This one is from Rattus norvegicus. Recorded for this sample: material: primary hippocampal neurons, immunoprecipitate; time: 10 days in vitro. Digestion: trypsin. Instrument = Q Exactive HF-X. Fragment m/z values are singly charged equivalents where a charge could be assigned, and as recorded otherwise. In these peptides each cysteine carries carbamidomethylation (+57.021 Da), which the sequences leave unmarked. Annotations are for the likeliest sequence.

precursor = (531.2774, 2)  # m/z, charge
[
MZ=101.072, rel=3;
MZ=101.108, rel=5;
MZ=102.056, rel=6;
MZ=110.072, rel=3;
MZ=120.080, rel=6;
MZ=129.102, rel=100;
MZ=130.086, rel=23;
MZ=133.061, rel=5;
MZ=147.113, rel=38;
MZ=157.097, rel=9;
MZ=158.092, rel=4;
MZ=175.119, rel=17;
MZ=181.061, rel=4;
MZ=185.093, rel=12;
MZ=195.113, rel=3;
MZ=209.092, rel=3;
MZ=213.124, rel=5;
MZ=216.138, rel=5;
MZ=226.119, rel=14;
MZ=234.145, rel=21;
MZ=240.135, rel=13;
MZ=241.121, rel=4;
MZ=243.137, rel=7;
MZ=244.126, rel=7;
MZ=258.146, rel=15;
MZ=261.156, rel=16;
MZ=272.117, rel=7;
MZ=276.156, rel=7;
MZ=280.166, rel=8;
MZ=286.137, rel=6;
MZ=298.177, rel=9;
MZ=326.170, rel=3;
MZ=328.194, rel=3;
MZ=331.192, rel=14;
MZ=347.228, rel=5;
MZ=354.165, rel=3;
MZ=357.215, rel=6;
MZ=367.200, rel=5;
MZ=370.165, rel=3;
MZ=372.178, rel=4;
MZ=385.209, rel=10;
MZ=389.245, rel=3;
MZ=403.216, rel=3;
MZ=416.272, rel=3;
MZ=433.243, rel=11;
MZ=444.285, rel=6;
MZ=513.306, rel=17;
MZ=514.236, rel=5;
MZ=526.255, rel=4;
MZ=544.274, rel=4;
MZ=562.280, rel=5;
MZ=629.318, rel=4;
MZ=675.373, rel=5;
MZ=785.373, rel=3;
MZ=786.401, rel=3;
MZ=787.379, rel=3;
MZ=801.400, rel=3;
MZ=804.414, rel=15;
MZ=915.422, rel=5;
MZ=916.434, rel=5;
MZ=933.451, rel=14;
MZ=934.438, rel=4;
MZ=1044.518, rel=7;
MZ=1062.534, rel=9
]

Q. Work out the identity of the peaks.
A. 147.113: y_1 | 261.156: y_2 | 433.243: y_4 | 562.280: y_5 | 675.373: y_6 | 804.414: y_7 | 933.451: y_8 | 258.146: b_2 | 629.318: b_5 | 801.400: b_7 | 129.102: y_1-H2O | 130.086: y_1-NH3 | 244.126: y_2-NH3 | 544.274: y_5-H2O | 786.401: y_7-H2O | 787.379: y_7-NH3 | 916.434: y_8-NH3 | 240.135: b_2-H2O | 241.121: b_2-NH3 | 370.165: b_3-NH3 | 101.108: a_1 | 354.165: int. EEL-H2O | 372.178: int. EEL | 102.056: imm. E

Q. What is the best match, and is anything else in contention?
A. KEELETANK
Chance of being right: 0.99

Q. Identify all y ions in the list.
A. y1, y2, y4, y5, y6, y7 and y8.